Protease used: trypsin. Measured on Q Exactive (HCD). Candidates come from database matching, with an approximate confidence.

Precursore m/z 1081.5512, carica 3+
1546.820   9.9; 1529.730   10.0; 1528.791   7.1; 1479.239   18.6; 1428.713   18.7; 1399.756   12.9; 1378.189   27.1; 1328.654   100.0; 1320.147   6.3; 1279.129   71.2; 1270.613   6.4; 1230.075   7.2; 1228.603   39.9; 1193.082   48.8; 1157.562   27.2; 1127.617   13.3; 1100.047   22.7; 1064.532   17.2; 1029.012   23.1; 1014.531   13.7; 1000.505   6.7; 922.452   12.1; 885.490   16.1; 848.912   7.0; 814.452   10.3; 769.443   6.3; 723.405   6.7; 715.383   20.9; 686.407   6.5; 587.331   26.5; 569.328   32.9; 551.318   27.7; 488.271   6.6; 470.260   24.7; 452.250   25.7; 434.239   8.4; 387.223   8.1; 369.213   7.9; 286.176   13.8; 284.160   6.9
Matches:
1) SVVTTVVTAADAAGRFPS[Formyl]QNDLEAVQGNIQR | 0.80
2) something else | 0.20
Observed mass: 3241.632 Da
Peak assignments:
715.383  y6
814.452  y7
885.490  y8
1014.531  y9
1127.617  y10
848.912  y15++
922.452  y16++
1000.505  y17++
1029.012  y18++
1064.532  y19++
1100.047  y20++
1157.562  y21++
1193.082  y22++
1228.603  y23++
1279.129  y24++
1378.189  y26++
1428.713  y27++
1479.239  y28++
286.176  b3
387.223  b4
488.271  b5
686.407  b7
1399.756  b15
1546.820  b16
1328.654  b26++
1270.613  y24-NH3++
369.213  b4-H2O
470.260  b5-H2O
569.328  b6-H2O
769.443  b8-H2O
1320.147  b26-NH3++